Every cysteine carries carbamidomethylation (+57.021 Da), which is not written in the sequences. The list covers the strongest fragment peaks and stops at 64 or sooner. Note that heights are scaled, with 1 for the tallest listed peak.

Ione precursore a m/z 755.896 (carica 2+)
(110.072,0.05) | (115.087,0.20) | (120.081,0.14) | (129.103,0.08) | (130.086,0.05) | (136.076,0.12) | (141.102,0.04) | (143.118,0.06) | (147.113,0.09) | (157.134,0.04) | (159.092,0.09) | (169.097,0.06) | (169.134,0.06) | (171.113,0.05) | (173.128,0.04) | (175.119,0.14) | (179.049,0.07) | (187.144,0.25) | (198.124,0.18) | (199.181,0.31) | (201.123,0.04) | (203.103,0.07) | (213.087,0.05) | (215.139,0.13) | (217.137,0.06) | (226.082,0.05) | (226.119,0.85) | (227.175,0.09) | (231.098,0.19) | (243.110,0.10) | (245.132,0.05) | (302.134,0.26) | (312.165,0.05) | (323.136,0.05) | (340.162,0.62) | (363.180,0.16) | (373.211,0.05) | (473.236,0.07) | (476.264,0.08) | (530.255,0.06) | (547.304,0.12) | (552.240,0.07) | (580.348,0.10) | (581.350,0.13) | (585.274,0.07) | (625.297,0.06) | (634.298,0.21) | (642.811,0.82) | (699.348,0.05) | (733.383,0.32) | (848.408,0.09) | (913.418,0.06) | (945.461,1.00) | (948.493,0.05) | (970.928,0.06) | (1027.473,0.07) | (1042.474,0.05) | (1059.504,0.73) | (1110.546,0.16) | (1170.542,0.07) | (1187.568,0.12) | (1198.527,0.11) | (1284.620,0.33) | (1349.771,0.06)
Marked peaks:
175.119: y1
363.180: y3
476.264: y4
547.304: y5
733.383: y6
848.408: y7
945.461: y8
473.236: y8(2+)
1059.504: y9
530.255: y9(2+)
1187.568: y10
1284.620: y11
642.811: y11(2+)
699.348: y12(2+)
227.175: b2
1042.474: y9-NH3
1170.542: y10-NH3
585.274: y10-H2O(2+)
634.298: y11-NH3(2+)
199.181: a2
143.118: int(IG-CO)
171.113: int(IG)
198.124: int(PQ-CO)
213.087: int(PD)
226.119: int(PQ)
243.110: int(QN)
340.162: int(PQN)
552.240: int(PQNPD)
159.092: immonium W
Top candidate: LLPQNPDWAIGMR [very high, 99%]
Mods: none
Molecular formula: C68H107N19O18S
Calculated mass: 1509.7762 Da
Bond coverage: 11 of 12
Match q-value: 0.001
Observed mass: 1509.777 Da

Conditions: This sample is of Methylocystis hydrogenophila origin. Cell pellets lysed by sonication in 2% sodium deoxycholate with TCEP at 95 °C, alkylated with iodoacetamide, digested with LysC and trypsin, SDC removed with TFA, C18 desalted; label-free LC-MS/MS on Q Exactive. The digestion used trypsin. The data come from Q Exactive.